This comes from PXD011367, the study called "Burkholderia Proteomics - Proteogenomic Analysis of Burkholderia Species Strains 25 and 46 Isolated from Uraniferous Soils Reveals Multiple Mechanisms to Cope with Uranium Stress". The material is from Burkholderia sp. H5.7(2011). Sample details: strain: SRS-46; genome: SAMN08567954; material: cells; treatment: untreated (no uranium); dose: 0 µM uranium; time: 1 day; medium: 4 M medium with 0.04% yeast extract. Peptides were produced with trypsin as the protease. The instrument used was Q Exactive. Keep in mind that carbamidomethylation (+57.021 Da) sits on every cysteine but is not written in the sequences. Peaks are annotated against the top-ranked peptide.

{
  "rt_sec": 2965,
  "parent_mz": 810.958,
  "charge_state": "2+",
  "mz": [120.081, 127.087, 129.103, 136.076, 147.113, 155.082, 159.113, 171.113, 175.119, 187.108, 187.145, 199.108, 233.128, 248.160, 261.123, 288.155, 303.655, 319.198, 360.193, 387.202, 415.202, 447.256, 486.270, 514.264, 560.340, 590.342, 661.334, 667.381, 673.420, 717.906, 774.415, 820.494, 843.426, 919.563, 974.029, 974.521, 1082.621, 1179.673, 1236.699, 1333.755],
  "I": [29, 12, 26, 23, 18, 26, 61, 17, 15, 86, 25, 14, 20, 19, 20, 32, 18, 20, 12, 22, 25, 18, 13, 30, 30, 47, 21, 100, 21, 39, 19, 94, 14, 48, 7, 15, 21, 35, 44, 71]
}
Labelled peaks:
m/z 147.11: y1
m/z 248.16: y2
m/z 319.20: y3
m/z 447.26: y4
m/z 560.34: y5
m/z 673.42: y6
m/z 820.49: y7
m/z 919.56: y8
m/z 1082.62: y9
m/z 1179.67: y10
m/z 590.34: y10^2
m/z 1236.70: y11
m/z 1333.76: y12
m/z 667.38: y12^2
m/z 717.91: y13^2
m/z 187.11: b2
m/z 288.16: b3
m/z 129.10: y1-H2O
m/z 159.11: a2
m/z 127.09: int(PG-CO)
m/z 155.08: int(PG)
m/z 171.11: int(TP-CO)
m/z 199.11: int(TP)
m/z 233.13: int(PY-CO)
m/z 261.12: int(PY)
m/z 360.19: int(PYV)
m/z 514.26: int(PGPYV)
m/z 661.33: int(PGPYVF)
m/z 120.08: imm(F)
m/z 136.08: imm(Y)
Suggested sequence: SVTPGPYVFILQATK, firm
Modifications: none
Calculated mass: 1619.8923 Da
Backbone bonds with an ion: 13 of 14
Neutral mass: 1619.901 Da
Order not shown by the fragments: S1-V2